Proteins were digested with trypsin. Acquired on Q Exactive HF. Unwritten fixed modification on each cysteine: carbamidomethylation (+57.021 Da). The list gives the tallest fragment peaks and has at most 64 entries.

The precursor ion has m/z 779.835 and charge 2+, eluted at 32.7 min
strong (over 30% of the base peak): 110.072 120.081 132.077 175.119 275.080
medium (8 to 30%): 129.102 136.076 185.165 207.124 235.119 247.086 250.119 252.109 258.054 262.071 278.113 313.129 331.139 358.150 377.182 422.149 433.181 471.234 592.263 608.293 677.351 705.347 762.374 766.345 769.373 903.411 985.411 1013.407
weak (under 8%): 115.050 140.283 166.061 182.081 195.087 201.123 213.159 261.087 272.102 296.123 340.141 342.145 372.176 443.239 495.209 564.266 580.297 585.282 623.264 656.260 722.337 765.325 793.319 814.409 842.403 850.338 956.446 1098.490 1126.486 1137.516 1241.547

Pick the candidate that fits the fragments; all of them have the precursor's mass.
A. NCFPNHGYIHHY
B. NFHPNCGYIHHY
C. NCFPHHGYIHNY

C - NCFPHHGYIHNY.

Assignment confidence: 0.99
Ions assigned: y1 182.08 | y2 296.12 | y3 433.18 | y6 766.35 | y7 903.41 | y9 1137.52 | b2 275.08 | b3 422.15 | b5 656.26 | b6 793.32 | b7 850.34 | b8 1013.41 | b9 1126.49 | y2-H2O 278.11 | b2-NH3 258.05 | a2 247.09 | a6 765.33 | a8 985.41 | a9 1098.49 | HG internal 195.09 | PH-CO internal 207.12 | PH internal 235.12 | HN internal 252.11 | HGY internal 358.15 | PHH internal 372.18 | HGYI internal 471.23 | HHGY internal 495.21 | PHHGY internal 592.26 | PHHGYI internal 705.35 | imm H 110.07 | imm F 120.08 | imm Y 136.08